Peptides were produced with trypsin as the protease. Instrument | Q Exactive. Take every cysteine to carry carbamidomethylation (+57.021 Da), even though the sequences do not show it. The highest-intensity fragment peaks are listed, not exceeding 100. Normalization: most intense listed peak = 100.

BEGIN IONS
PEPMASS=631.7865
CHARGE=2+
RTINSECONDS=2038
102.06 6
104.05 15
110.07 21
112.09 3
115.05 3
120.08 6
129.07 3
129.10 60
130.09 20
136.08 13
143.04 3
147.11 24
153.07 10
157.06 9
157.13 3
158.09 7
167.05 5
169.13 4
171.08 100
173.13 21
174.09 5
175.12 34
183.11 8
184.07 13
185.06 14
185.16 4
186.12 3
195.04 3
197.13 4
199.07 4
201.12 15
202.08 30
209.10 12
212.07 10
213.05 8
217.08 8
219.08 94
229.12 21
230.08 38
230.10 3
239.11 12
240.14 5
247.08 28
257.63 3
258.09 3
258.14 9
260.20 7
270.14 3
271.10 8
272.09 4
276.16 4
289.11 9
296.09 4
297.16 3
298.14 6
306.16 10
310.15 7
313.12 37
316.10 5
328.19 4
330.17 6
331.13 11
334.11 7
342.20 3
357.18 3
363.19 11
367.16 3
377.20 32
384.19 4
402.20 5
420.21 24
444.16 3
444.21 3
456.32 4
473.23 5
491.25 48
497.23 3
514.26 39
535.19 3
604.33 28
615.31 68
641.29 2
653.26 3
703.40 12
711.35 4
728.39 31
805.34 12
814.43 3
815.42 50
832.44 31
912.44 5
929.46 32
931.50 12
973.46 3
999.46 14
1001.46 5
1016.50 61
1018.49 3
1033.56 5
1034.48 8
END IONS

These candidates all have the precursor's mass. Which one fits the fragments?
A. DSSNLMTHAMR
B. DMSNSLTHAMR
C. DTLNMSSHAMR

B, sequence DMSNSLTHAMR.

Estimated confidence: high
What each peak is:
* 219.08 = a2
* 615.31 = y5
* 1016.50 = y9
* 815.42 = y7
* 514.26 = y4
* 175.12 = y1
* 377.20 = y3
* 929.46 = y8
* 728.39 = y6
* 247.08 = b2
* 110.07 = H immonium
* 104.05 = M immonium
* 999.46 = y9-NH3
* 306.16 = y2
* 289.11 = SNS internal
* 271.10 = SNS-H2O internal
* 334.11 = b3
* 310.15 = THA internal
* 158.09 = y1-NH3
* 912.44 = y8-NH3
* 402.20 = SNSL internal
* 316.10 = b3-H2O
* 112.09 = R-NH3 immonium
* 497.23 = y4-NH3
* 535.19 = b5
Likely interfering peptide: NDTVEVIAGSEK [z=2] - y1 147.11, b2 230.08, y2 276.16, b3 331.13, y3 363.19, y4 420.21, y5 491.25, y6 604.33, y7 703.40, y8 832.44